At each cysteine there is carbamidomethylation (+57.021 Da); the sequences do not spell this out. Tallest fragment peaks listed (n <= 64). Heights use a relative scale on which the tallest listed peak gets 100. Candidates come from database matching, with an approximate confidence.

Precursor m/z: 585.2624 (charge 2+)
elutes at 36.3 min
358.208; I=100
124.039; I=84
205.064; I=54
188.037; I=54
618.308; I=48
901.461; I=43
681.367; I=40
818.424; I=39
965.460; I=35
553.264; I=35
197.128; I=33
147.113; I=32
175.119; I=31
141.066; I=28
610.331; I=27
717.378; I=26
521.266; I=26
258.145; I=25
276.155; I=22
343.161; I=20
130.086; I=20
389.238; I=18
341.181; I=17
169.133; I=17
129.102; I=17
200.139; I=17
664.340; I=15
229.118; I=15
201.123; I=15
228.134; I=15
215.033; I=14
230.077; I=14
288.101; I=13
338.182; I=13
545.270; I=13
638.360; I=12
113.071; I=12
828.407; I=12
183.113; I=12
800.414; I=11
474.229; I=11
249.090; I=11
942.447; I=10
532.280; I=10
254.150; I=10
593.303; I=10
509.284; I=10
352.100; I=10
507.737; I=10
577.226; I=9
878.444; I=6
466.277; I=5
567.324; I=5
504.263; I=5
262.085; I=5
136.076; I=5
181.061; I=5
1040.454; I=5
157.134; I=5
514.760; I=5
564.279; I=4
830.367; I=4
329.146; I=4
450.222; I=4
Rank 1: GM(+15.99)M(+15.99)TVNDIEK (prob. 0.99)
Modifications: oxidation on M2 and oxidation on M3; Elemental formula: C46H80N12O19S2; Error: -0.1 ppm; Explained intensity: 41%; Bonds covered: 8 of 9; Order not fixed by the main ion series: G1-M2
Labelled peaks:
205.064 b2
618.308 y5
901.461 y8-CH4SO
818.424 y7
965.460 y8
553.264 precursor-CH4SO++
147.113 y1
141.066 b2-CH4SO
717.378 y6
258.145 y2-H2O
276.155 y2
343.161 internal-NDI
130.086 y1-NH3
389.238 y3
129.102 y1-H2O
288.101 b3-CH4SO
800.414 y7-H2O
474.229 y8-H2O++
352.100 b3
504.263 y4
830.367 b8-CH4SO
329.146 internal-VND

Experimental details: Digest: trypsin. Instrument: Q Exactive HF.